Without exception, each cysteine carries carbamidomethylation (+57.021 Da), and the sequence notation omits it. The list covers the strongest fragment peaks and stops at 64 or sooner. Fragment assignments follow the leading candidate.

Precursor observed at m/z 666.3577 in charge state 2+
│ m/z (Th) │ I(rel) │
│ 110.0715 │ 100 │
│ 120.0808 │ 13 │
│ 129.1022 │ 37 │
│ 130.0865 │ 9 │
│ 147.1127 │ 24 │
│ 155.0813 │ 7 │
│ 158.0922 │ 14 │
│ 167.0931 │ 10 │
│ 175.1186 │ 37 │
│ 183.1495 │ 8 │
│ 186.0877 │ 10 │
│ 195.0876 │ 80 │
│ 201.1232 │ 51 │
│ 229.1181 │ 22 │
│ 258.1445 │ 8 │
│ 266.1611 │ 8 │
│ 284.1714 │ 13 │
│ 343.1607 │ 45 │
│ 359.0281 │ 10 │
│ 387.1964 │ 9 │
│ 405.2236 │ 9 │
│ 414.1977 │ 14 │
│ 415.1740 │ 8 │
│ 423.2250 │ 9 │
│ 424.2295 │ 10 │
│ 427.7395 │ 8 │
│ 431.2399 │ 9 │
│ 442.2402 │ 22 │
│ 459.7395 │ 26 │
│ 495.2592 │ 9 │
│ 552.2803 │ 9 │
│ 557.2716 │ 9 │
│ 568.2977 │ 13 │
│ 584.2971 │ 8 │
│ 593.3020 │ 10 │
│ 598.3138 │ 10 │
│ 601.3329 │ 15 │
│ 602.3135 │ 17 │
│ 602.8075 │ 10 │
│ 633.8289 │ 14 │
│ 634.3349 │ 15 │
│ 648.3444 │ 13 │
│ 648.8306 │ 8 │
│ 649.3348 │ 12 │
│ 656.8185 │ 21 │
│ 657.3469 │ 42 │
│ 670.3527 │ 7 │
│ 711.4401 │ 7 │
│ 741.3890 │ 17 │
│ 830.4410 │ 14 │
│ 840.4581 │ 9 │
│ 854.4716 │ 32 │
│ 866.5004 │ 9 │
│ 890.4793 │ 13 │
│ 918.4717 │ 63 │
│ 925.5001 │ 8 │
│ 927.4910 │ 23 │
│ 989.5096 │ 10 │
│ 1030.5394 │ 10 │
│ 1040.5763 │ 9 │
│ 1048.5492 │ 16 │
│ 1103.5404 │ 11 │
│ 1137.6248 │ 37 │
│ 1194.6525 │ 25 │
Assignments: 110.07 immonium H, 129.10 y1-H2O, 130.09 y1-NH3, 147.11 y1, 155.08 internal-GP, 167.09 a2, 195.09 b2, 201.12 internal-IS, 258.14 internal-SVA, 266.16 y2-H2O, 284.17 y2, 405.22 b4, 424.23 y4-H2O, 442.24 y4, 557.27 y5, 584.30 b12-H2O++, 593.30 b12++, 657.35 prec-H2O++, 670.35 y6, 741.39 y7, 840.46 y8, 890.48 b9, 927.49 y9, 1030.54 b11-H2O, 1040.58 y10, 1048.55 b11, 1137.62 y11, 1194.65 y12
What it could be:
1. HGPISVAIDASHK	0.99
Elemental formula: C58H94N18O18 | Monoisotopic mass: 1330.6993 Da | Mass error: +1.1 ppm | Intensity explained: 53% | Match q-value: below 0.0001 | Species: Nasonia vitripennis
Likely also present: DINAPEEM[+15.9949]KIR [z=2] - 175.12 y1, 229.12 b2, 343.16 b3, 414.20 b4, 918.47 y7, 989.51 y8

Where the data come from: The sample originates from Nasonia vitripennis. The proteins underwent trypsin digestion. Spectrometer: Q Exactive HF.